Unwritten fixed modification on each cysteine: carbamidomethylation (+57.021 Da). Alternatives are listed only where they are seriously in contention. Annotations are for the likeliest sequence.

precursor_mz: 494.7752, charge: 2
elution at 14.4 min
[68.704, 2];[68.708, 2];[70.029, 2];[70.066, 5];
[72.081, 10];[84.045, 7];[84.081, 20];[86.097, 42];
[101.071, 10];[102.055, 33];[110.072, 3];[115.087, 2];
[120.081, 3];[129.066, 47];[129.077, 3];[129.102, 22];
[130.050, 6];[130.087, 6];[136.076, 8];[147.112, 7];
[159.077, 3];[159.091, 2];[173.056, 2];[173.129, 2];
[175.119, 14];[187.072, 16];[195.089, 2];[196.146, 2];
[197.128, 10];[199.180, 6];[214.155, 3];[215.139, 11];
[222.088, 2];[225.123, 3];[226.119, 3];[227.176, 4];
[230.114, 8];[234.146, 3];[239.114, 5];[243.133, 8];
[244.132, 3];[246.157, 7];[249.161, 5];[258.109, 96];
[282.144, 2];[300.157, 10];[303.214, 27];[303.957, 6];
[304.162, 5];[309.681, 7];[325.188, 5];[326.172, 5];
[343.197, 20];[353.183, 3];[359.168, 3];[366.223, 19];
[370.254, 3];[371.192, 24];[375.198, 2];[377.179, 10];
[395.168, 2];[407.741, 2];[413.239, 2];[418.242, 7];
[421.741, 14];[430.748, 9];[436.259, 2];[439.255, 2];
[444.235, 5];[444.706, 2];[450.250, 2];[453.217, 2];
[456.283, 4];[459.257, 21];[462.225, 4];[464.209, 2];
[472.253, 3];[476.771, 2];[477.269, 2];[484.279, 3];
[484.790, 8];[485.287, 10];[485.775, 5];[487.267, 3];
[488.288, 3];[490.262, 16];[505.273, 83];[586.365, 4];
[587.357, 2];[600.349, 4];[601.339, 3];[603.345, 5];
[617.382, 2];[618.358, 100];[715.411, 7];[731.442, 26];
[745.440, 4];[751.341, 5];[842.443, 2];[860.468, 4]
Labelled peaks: 147.112 y1+ | 303.214 y2+ | 418.242 y3+ | 505.273 y4+ | 618.358 y5+ | 309.681 y5++ | 731.442 y6+ | 366.223 y6++ | 430.748 y7++ | 459.257 y8++ | 129.066 b2+ | 258.109 b3+ | 371.192 b4+ | 484.279 b5+ | 842.443 b8+ | 129.102 y1-H2O+ | 130.087 y1-NH3+ | 487.267 y4-H2O+ | 244.132 y4-H2O++ | 600.349 y5-H2O+ | 421.741 y7-H2O++ | 450.250 y8-H2O++ | 353.183 b4-H2O+ | 101.071 a2+ | 230.114 a3+ | 343.197 a4+ | 456.283 a5+ | 485.775 precursor-H2O++ | 159.077 GE-CO internal | 187.072 GE internal | 199.180 IL-CO internal | 215.139 EI-CO internal | 225.123 EI-H2O internal | 227.176 IL internal | 243.133 EI internal | 282.144 GEI-H2O internal | 300.157 GEI internal | 359.168 SDR internal | 413.239 GEIL internal | 472.253 LSDR internal | 84.045 imm E-H2O | 84.081 imm K-NH3 | 86.097 imm L/I | 102.055 imm E
Sequence: AGEILSDRK
Est. probability: 0.99
Other possibilities: none
Modified residues: none
Precursor mass error: +0.9 ppm
Intensity explained: 76%
Bonds covered: 8 of 8
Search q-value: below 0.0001
Protein match: Nebulin (Neb, A0A571BF58)
Position in protein: 3891-3899
Protein's organism: Mus musculus
Observed mass: 987.536 Da
Residues whose order the peaks leave open: none

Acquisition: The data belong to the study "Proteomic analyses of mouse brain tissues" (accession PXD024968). Organism: Mus musculus. The digest was prepared with trypsin. Data were collected with HCD fragmentation on Q Exactive HF.